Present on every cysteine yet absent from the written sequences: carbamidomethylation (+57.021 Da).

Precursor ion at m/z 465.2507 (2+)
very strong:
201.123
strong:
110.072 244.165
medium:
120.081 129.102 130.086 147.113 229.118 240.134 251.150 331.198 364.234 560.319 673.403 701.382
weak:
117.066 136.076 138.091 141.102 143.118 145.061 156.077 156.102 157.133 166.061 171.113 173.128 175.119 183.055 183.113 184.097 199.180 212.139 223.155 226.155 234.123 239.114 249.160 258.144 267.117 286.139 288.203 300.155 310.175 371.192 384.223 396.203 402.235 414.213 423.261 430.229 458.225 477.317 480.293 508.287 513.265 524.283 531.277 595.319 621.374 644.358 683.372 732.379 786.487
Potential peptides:
#1 DLGLEASPK | 0.99
Modifications: none
Precursor error: +0.3 ppm
Backbone bonds with an ion: 7 of 8
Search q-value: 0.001
Peak assignments:
mz,ion
129.10,y1-H2O
130.09,y1-NH3
143.12,int(LG-CO)
147.11,y1
171.11,int(LG)
201.12,a2
226.16,y2-H2O
229.12,b2
244.17,y2
258.14,a3
286.14,b3
300.16,int(GLE)
331.20,y3
371.19,int(GLEA)
384.22,y4-H2O
402.24,y4
513.27,y5-H2O
531.28,y5
644.36,y6
683.37,y7-H2O
701.38,y7

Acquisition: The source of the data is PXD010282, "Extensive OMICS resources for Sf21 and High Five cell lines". Species in the dataset: Spodoptera frugiperda and Trichoplusia ni. The sample: strain: Sf21; material: cells; extract: tryptic peptides, high pH reversed-phase prefractionated; method: MaxQuant Andromeda peak list, HCD FTMS. Digestion enzyme: trypsin. Fragment peaks have been charge-reduced to 1+ wherever their charge could be determined.